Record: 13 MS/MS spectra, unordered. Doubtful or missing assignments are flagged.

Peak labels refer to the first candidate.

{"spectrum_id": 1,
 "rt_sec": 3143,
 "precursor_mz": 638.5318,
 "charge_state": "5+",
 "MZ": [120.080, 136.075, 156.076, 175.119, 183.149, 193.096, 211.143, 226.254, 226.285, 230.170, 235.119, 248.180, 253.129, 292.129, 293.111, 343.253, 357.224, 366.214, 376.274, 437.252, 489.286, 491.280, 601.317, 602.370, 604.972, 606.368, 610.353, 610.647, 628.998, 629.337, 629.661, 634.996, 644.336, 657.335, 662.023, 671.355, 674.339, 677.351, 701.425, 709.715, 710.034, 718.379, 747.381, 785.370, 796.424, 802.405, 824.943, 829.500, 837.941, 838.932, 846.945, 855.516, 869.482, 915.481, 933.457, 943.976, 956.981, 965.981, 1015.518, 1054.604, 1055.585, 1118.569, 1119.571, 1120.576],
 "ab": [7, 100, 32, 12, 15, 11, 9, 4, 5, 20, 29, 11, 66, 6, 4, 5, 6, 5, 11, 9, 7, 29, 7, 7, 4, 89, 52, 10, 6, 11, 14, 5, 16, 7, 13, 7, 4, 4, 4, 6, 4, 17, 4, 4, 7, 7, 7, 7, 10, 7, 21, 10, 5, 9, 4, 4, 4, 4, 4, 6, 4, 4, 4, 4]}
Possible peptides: unassigned
Observed mass: 3187.623 Da

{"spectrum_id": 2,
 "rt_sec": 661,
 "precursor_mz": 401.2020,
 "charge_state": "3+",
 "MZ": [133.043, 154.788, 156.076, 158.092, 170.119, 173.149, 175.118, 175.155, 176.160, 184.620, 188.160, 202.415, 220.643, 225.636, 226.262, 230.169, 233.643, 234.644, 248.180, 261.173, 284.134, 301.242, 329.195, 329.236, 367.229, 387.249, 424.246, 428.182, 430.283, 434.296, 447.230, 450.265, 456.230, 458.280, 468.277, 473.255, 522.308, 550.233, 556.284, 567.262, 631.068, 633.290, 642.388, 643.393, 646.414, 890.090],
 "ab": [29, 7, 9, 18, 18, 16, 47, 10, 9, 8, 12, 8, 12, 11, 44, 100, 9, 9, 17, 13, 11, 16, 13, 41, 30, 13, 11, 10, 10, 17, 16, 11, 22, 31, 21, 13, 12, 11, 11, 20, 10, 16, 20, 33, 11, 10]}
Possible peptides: no confident match
Observed mass: 1200.584 Da

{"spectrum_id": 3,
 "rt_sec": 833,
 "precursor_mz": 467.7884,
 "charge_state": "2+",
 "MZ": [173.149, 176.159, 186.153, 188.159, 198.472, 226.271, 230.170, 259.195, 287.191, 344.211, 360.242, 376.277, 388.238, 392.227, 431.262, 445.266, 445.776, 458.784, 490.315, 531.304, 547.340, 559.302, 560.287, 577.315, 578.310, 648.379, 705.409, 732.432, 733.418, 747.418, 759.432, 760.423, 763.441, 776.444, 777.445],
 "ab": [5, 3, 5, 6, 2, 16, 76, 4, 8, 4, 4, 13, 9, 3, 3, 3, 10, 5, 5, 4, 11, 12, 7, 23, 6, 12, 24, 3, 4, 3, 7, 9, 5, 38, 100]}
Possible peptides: unassigned
Observed mass: 933.562 Da

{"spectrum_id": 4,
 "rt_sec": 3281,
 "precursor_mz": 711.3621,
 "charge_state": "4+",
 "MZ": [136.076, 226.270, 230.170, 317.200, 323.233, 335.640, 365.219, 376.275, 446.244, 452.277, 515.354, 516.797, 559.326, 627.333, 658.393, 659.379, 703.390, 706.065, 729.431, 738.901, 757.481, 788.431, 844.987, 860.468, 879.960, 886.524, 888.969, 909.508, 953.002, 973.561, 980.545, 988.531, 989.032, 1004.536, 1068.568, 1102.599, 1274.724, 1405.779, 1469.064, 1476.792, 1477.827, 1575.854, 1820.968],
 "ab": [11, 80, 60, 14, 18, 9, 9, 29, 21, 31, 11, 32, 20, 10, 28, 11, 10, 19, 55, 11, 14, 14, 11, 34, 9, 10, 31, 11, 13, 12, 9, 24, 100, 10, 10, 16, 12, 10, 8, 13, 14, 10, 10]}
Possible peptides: unassigned
Observed mass: 2841.419 Da

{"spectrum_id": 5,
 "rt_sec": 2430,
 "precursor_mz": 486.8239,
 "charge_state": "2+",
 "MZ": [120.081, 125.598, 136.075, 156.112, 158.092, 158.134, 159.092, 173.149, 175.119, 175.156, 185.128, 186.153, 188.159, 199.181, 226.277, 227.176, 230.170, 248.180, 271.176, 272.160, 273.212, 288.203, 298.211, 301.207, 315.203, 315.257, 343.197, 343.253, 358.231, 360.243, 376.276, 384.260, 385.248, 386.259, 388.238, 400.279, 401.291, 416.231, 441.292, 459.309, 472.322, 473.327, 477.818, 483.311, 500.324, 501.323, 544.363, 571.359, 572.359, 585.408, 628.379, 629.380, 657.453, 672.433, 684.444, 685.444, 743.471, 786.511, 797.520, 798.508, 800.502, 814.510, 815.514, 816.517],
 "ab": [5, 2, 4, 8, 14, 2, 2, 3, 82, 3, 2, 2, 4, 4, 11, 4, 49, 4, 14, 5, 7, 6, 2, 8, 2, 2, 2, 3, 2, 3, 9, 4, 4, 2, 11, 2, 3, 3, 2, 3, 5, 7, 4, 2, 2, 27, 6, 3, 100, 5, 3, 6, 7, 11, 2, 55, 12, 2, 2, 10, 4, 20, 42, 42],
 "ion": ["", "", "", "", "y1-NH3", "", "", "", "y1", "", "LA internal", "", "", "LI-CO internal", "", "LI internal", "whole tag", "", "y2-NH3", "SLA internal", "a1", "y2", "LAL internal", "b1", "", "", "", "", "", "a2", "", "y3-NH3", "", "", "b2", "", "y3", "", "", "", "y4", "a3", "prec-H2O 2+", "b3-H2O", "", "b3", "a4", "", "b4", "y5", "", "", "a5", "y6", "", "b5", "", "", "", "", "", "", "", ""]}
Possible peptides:
#1 [TMT6plex]-ASLALIR, probability 95%
Explained intensity: 65%
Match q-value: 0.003
Observed mass: 971.633 Da
Order taken from the database: none

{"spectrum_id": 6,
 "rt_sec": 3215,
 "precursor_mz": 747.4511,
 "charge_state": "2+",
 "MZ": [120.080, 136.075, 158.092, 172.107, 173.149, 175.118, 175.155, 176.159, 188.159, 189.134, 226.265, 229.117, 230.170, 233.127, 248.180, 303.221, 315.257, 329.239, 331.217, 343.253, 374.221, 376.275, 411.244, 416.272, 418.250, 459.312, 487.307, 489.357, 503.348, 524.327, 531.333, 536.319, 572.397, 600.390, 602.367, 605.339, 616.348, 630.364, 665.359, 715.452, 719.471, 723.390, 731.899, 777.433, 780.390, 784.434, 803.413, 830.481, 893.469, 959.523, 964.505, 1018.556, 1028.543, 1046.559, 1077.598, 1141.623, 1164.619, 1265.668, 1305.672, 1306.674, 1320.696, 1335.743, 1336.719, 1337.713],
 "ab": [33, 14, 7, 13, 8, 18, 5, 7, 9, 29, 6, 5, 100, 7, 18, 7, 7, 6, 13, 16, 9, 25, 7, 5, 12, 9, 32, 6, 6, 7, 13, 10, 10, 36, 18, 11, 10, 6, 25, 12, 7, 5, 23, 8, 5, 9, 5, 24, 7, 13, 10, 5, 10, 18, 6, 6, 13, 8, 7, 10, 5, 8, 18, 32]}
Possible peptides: no peptide assigned
Observed mass: 1492.888 Da

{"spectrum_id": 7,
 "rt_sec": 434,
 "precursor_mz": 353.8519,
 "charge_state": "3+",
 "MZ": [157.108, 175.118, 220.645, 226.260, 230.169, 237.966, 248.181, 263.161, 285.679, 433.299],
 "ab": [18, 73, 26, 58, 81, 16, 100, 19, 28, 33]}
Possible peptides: no reliable match
Observed mass: 1058.534 Da

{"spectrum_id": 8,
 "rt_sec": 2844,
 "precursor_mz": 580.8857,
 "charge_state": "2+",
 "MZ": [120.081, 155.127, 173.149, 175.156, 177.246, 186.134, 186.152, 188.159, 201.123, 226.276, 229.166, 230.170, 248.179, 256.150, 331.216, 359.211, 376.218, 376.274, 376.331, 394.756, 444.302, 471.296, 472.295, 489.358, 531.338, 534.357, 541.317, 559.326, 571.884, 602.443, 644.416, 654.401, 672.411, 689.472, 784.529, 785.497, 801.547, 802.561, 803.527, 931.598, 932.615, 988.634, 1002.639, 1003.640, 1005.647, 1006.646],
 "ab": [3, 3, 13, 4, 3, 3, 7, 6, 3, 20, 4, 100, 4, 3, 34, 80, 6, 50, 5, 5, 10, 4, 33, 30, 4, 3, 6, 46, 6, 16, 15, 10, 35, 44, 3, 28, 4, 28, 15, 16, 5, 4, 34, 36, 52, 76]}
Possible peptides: not identified
Observed mass: 1159.757 Da

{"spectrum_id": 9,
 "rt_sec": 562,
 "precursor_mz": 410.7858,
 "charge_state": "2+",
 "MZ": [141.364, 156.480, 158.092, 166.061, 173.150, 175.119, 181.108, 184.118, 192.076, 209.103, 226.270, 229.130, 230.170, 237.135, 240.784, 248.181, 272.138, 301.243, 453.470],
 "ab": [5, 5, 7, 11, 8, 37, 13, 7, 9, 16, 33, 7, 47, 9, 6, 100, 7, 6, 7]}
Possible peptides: unidentified
Observed mass: 819.557 Da

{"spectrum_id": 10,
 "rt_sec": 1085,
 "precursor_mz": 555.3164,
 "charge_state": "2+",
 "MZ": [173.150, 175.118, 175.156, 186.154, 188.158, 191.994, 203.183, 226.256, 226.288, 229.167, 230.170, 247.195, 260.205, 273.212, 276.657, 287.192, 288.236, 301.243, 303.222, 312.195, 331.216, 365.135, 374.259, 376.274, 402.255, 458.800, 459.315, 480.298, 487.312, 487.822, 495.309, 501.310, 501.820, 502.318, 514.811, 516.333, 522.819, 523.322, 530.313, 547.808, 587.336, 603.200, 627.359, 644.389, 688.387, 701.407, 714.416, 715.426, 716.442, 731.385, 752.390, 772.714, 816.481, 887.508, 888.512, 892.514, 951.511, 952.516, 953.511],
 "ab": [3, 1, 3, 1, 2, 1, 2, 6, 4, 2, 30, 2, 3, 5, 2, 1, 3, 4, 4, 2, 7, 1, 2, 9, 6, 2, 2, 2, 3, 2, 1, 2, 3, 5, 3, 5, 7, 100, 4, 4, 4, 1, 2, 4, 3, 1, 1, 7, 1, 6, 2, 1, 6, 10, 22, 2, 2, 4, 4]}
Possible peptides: unidentified
Observed mass: 1108.618 Da

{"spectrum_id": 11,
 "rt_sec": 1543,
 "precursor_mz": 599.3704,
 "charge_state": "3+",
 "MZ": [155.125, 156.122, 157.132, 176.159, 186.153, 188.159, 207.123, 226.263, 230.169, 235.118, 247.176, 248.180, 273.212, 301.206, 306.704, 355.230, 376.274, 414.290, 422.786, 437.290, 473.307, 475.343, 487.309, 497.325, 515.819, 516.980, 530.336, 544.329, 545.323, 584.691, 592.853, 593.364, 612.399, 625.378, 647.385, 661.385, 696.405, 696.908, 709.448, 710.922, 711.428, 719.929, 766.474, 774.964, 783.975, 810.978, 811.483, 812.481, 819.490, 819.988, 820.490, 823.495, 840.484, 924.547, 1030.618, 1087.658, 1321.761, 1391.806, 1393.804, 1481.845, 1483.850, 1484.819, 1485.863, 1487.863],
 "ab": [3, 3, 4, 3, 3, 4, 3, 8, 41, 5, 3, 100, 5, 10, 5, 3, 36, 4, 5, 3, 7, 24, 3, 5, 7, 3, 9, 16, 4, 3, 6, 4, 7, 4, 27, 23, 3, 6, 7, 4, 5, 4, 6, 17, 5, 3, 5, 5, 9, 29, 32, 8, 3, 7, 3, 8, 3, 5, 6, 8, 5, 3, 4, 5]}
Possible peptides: none found
Observed mass: 1795.089 Da

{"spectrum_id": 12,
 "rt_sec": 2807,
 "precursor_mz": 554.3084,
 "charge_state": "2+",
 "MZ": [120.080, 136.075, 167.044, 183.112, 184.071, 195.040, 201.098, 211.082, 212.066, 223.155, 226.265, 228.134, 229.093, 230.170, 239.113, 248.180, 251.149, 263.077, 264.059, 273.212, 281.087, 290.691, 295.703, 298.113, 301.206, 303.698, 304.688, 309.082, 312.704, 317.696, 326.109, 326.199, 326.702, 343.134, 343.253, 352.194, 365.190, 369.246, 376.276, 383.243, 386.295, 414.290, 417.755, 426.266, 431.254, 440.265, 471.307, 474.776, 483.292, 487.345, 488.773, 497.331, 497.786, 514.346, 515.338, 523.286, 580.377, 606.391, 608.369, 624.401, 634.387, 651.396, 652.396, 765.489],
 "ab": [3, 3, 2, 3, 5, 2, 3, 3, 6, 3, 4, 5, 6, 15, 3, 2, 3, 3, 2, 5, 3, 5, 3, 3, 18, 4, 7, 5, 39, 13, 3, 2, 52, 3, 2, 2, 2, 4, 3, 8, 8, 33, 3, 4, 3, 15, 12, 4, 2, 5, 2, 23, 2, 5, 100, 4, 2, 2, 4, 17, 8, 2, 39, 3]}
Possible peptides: unassigned
Observed mass: 1106.602 Da

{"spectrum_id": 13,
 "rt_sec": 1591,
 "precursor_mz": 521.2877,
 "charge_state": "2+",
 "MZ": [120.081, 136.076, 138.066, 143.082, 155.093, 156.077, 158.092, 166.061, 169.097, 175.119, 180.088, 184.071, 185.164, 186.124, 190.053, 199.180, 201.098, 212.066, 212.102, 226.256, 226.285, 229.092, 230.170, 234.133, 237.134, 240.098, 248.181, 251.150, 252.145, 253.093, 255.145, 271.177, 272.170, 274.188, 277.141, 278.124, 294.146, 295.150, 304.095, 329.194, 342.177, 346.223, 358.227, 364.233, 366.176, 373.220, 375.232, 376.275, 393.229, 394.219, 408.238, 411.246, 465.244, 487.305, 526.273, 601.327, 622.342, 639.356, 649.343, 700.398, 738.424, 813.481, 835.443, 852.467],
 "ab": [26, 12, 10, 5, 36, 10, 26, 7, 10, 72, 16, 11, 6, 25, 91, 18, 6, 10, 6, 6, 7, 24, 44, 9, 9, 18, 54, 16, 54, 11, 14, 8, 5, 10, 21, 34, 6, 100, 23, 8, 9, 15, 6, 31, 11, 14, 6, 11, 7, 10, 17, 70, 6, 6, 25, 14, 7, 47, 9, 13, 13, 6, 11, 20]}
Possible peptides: not identified
Observed mass: 1040.561 Da

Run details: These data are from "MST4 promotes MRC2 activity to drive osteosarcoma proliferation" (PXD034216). This sample is of Homo sapiens origin. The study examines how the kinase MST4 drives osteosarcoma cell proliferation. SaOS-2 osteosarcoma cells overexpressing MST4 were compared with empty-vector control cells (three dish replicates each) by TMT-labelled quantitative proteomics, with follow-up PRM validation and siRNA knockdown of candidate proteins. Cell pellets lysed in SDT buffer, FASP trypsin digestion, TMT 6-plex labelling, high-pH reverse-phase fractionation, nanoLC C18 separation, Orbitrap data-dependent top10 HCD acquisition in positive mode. Sample details: strain: SaOS-2; material: osteosarcoma cells; tmt mix: MST4 overexpression and empty vector control, three replicates each. The proteins underwent trypsin digestion. Instrument: Orbitrap Fusion (fragmentation by HCD).